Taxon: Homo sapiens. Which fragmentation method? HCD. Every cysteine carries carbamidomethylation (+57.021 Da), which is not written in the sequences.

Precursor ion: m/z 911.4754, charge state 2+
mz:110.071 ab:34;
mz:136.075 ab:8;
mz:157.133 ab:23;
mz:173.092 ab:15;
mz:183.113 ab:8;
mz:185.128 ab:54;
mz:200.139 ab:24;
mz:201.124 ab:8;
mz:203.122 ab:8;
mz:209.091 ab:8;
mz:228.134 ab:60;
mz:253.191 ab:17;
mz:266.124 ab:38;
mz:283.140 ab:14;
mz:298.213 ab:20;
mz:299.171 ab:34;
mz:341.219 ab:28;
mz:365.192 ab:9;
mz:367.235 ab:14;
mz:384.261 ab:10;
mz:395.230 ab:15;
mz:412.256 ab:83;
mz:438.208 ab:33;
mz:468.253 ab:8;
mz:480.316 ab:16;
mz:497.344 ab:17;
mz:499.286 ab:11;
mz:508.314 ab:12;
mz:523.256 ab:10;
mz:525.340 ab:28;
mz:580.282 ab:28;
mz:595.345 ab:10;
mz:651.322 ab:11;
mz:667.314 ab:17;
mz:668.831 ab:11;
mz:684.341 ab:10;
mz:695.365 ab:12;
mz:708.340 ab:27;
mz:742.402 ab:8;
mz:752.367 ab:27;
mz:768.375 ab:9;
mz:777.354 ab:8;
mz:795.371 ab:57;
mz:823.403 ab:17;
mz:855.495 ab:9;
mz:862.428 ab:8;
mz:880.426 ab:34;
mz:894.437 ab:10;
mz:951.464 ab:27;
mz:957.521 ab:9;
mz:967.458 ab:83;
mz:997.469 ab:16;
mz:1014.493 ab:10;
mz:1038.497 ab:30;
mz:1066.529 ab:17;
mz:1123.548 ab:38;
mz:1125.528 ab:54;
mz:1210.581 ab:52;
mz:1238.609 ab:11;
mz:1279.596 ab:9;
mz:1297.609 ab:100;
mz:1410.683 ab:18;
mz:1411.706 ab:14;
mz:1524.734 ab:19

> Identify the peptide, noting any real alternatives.
1. LAINLSSGVSGAGGTVHQPG 0.99

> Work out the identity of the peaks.
110.071,imm H
157.133,a(2)+
173.092,y(2)+
183.113,LS-H2O internal
185.128,b(2)+
200.139,IN-CO internal
201.124,LS internal
228.134,IN internal
266.124,HQ internal
283.140,y(3)-H2O+
298.213,b(3)+
299.171,AIN internal
341.219,INL internal
365.192,VHQ internal
384.261,a(4)+
395.230,b(4)-NH3+
412.256,b(4)+
438.208,y(4)+
497.344,a(5)+
508.314,b(5)-NH3+
525.340,b(5)+
595.345,b(6)-NH3+
752.367,y(8)+
823.403,y(9)+
855.495,b(9)+
880.426,y(10)+
967.458,y(11)+
1066.529,y(12)+
1123.548,y(13)+
1210.581,y(14)+
1279.596,y(15)-H2O+
1297.609,y(15)+
1410.683,y(16)+
1524.734,y(17)+